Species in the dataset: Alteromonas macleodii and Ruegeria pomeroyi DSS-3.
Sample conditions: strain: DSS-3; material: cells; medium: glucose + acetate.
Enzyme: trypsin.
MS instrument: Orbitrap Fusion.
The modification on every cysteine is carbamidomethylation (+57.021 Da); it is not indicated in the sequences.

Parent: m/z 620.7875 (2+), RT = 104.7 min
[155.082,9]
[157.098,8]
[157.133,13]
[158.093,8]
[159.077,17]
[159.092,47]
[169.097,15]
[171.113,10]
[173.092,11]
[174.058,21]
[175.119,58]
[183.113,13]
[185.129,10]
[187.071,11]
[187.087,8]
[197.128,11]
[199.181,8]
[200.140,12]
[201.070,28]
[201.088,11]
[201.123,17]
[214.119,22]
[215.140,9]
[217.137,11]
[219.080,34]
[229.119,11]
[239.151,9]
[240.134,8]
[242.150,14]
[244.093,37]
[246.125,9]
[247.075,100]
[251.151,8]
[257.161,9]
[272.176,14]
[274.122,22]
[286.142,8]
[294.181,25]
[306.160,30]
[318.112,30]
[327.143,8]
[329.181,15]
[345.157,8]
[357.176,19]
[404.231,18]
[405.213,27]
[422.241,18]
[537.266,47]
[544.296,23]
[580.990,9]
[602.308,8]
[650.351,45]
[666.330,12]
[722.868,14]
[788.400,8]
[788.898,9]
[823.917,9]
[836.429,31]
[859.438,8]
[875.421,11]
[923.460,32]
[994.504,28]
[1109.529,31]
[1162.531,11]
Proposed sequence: MDASWIDQFK
How sure: 99%
Next best: none close
Formula: C56H81N13O17S
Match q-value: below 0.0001
Observed mass: 1239.560 Da
Labelled peaks:
[155.082,9] = none
[157.098,8] = none
[157.133,13] = none
[158.093,8] = none
[159.077,17] = internal AS
[159.092,47] = W immonium
[169.097,15] = none
[171.113,10] = none
[173.092,11] = none
[174.058,21] = none
[175.119,58] = none
[183.113,13] = none
[185.129,10] = none
[187.071,11] = internal DA
[187.087,8] = none
[197.128,11] = none
[199.181,8] = none
[200.140,12] = none
[201.070,28] = none
[201.088,11] = none
[201.123,17] = internal ID-CO
[214.119,22] = none
[215.140,9] = none
[217.137,11] = none
[219.080,34] = a(2)
[229.119,11] = internal ID
[239.151,9] = none
[240.134,8] = none
[242.150,14] = none
[244.093,37] = internal DQ
[246.125,9] = none
[247.075,100] = b(2)
[251.151,8] = none
[257.161,9] = none
[272.176,14] = none
[274.122,22] = none
[286.142,8] = none
[294.181,25] = y(2)
[306.160,30] = none
[318.112,30] = b(3)
[327.143,8] = internal ASW-H2O
[329.181,15] = none
[345.157,8] = internal ASW
[357.176,19] = internal IDQ
[404.231,18] = y(3)-H2O
[405.213,27] = y(3)-NH3
[422.241,18] = y(3)
[537.266,47] = y(4)
[544.296,23] = none
[580.990,9] = none
[602.308,8] = none
[650.351,45] = y(5)
[666.330,12] = none
[722.868,14] = none
[788.400,8] = none
[788.898,9] = none
[823.917,9] = none
[836.429,31] = y(6)
[859.438,8] = none
[875.421,11] = none
[923.460,32] = y(7)
[994.504,28] = y(8)
[1109.529,31] = y(9)
[1162.531,11] = none